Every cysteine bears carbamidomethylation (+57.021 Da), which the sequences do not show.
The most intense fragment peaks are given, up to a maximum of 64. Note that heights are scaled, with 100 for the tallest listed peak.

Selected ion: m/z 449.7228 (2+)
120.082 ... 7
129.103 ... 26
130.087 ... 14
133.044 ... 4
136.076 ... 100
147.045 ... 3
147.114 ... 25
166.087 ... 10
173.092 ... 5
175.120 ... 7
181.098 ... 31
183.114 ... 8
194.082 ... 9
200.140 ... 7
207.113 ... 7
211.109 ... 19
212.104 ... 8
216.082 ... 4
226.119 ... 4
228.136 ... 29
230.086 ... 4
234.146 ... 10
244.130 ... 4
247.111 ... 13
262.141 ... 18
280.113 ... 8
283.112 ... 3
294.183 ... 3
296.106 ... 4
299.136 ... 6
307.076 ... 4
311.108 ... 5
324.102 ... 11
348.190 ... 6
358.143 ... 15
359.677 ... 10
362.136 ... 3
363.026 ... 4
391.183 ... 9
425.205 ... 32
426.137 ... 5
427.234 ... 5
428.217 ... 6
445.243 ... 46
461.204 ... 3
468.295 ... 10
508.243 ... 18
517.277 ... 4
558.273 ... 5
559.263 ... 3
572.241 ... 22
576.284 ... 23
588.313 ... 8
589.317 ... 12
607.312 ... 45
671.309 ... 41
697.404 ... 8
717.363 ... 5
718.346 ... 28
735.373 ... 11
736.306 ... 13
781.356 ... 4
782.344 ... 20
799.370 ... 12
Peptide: VQVM(ox)YDK
Match probability: 99%
Modifications: oxidation on M4
Monoisotopic mass: 897.4266 Da
Precursor error: +4.9 ppm
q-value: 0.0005
Precursor neutral mass: 897.431 Da
Order not fixed by the main ion series: none
Labelled peaks:
147.11,y1
262.14,y2
425.21,y3
572.24,y4
671.31,y5
799.37,y6
228.14,b2
129.10,y1-H2O
130.09,y1-NH3
244.13,y2-H2O
508.24,y4-CH4SO
607.31,y5-CH4SO
735.37,y6-CH4SO
781.36,y6-H2O
782.34,y6-NH3
391.18,y6-H2O++
211.11,b2-NH3
200.14,a2
247.11,internal-VM(ox)
283.11,internal-M(ox)Y-CO
311.11,internal-M(ox)Y
426.14,internal-M(ox)YD
136.08,Imm-Y

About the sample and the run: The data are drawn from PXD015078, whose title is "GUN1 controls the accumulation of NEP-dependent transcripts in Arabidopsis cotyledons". Species: Arabidopsis thaliana. The sample: strain: Col-0; genotype: wild type; material: seedlings (cotyledons); treatment: none (no lincomycin); time: 6 days after sowing; extract: soluble protein fraction. enzyme=trypsin. The data come from Q Exactive.